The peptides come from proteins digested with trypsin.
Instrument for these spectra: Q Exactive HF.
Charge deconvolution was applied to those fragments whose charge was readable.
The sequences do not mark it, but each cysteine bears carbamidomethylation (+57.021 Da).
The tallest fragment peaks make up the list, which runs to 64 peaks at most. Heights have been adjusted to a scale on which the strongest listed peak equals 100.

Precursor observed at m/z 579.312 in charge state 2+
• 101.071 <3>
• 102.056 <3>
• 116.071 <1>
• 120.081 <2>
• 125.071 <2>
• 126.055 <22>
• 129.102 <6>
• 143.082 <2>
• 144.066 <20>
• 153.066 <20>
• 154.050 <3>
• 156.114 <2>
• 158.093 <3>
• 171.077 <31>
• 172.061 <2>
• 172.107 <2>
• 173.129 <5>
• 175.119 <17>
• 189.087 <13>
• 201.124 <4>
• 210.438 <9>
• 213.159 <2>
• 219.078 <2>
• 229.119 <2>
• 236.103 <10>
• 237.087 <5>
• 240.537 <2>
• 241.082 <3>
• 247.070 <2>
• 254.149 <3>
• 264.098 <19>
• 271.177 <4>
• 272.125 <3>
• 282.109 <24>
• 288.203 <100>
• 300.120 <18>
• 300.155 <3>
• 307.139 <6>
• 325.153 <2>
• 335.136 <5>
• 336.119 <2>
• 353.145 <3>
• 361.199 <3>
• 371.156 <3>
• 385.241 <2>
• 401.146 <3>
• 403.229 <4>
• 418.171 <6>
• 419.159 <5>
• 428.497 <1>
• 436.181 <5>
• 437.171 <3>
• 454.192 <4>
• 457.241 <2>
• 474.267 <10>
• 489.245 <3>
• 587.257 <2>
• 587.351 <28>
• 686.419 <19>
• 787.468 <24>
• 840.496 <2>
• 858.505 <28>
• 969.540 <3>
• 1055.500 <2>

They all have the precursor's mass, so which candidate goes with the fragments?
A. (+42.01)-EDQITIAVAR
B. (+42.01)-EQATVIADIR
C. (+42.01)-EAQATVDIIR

B, sequence (+42.01)-EQATVIADIR.

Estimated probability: 0.85
Identified fragments: 101.071 is imm Q, 102.056 is imm E, 144.066 is a1, 158.093 is y1-NH3, 172.061 is b1, 173.129 is int(TV-CO), 175.119 is y1, 201.124 is int(TV), 213.159 is int(VI), 229.119 is int(DI), 271.177 is y2-NH3, 272.125 is a2, 282.109 is b2-H2O, 288.203 is y2, 300.120 is b2, 300.155 is int(IAD), 353.145 is b3-H2O, 371.156 is b3, 403.229 is y3, 454.192 is b4-H2O, 457.241 is y4-NH3, 474.267 is y4, 587.351 is y5, 686.419 is y6, 787.468 is y7, 840.496 is y8-H2O, 858.505 is y8, 969.540 is y9-NH3